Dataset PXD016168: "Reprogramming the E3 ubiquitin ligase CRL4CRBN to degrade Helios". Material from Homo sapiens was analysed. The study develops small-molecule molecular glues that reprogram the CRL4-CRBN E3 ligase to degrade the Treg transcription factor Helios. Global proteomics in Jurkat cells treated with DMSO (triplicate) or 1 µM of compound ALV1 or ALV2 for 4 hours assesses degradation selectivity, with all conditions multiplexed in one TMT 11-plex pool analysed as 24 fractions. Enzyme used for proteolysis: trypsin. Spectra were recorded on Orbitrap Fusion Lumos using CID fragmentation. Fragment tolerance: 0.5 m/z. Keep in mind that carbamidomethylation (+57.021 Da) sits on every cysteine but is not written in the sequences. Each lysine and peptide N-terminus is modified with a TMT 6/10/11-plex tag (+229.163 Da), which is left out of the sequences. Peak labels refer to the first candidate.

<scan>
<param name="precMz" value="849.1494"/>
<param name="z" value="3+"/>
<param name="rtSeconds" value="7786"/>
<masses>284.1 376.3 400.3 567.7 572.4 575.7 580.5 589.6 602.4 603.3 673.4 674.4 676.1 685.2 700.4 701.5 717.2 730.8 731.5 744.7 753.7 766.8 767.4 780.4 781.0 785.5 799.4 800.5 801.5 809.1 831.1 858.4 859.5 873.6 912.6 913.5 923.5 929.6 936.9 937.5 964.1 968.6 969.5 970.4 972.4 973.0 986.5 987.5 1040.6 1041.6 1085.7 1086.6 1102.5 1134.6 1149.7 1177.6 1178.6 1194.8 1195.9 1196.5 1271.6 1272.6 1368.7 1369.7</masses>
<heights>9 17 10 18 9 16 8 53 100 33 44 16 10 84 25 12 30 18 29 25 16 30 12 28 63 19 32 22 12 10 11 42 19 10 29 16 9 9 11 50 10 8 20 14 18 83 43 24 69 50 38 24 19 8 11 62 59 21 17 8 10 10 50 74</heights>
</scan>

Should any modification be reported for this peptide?
No.

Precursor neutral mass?
By the relation M = (m/z − 1.00728) × 3, M is 2544.426 Da.

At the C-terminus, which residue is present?
Lysine, i.e. K.

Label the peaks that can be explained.
y1 (376.3) | y3 (602.4) | y4 (673.4) | y5 (801.5) | y6 (858.4) | y7 (986.5) | y9 (1271.6) | y10 (1368.7) | y10(2+) (685.2) | y11(2+) (753.7) | y14(2+) (923.5) | y18(2+) (1102.5) | b4 (572.4) | b5 (700.4) | b6 (799.4) | b7 (912.6) | b8 (1040.6) | b9 (1177.6) | b9(2+) (589.6) | b11(2+) (730.8) | b12(2+) (780.4) | b15(2+) (936.9) | b16(2+) (972.4) | y7-18 (968.6) | y7-17 (969.5) | b9-18(2+) (580.5) | y8 or b18(2+) (1085.7) | y3 M+1 (603.3) | y4 M+1 (674.4) | b5 M+1 (701.5) | y6 M+1 (859.5) | b7 M+1 (913.5) | y7-17 M+1 (970.4) | b8 M+1 (1041.6)

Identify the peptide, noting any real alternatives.
LSAAQVLQHPWVQGQAPEK - almost certain, 99%

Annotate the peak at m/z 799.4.
m/z 799.4 represents b6, namely the first 6 residues (LSAAQV), charge 1+.